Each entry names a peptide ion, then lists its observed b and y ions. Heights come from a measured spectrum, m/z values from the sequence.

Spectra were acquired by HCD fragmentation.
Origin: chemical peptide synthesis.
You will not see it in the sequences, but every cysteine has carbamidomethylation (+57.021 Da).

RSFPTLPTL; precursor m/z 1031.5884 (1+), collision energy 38
233.150 19 y2
244.140 34 b2
330.202 100 y3
391.209 22 b3
589.309 37 b5

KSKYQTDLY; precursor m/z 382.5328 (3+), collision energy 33
182.081 100 y1
216.134 11 b2
344.229 5 b3
426.217 13 b7(2+)
507.293 4 b4
635.351 6 b5
736.399 3 b6
851.426 11 b7

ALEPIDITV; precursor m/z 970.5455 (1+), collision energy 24
185.128 2 b2
219.134 1 y2
314.171 4 b3
411.224 3 b4
447.245 1 y4
524.308 12 b5
639.335 25 b6
657.382 80 y6
752.419 100 b7
786.424 10 y7
853.467 31 b8

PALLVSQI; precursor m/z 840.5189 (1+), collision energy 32
169.097 33 b2
260.160 3 y2
282.181 100 b3
347.193 4 y3
395.265 66 b4
446.261 1 y4
494.334 16 b5
559.345 1 y5
581.366 5 b6
672.429 1 y6
709.424 2 b7

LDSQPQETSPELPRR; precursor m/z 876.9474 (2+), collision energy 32
175.119 6 y1
229.118 3 b2
428.273 2 y3
444.209 1 b4
541.357 8 y4
655.347 20 y11(2+)
719.376 1 y12(2+)
762.892 100 y13(2+)
767.452 3 y6
798.363 1 b7
899.411 1 b8
955.532 4 y8
1084.575 1 y9
1309.686 4 y11

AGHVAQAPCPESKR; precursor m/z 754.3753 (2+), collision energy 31
175.119 11 y1
266.125 100 b3
365.193 65 b4
390.246 7 y3
436.230 47 b5
564.289 35 b6
616.341 15 y5
621.817 4 y11(2+)
635.326 54 b7
690.346 20 y12(2+)
718.857 4 y13(2+)
873.425 99 y7
892.409 5 b9
944.462 51 y8
1072.520 42 y9
1143.557 97 y10
1242.626 33 y11
1333.632 5 b13

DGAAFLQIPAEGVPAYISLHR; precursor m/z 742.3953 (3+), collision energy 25
173.056 5 b2
175.119 2 y1
244.093 27 b3
315.130 24 b4
462.198 20 b5
478.769 34 y8(2+)
512.294 4 y4
556.814 2 y10(2+)
575.282 16 b6
621.336 2 y11(2+)
625.378 4 y5
703.341 12 b7
705.380 100 y13(2+)
761.922 35 y14(2+)
788.441 5 y6
816.425 20 b8
825.952 27 y15(2+)
882.494 36 y16(2+)
956.028 21 y17(2+)
956.531 69 y8
991.547 5 y18(2+)
1112.621 4 y10
1170.579 4 b12
1241.664 2 y11
1269.647 3 b13
1409.754 13 y13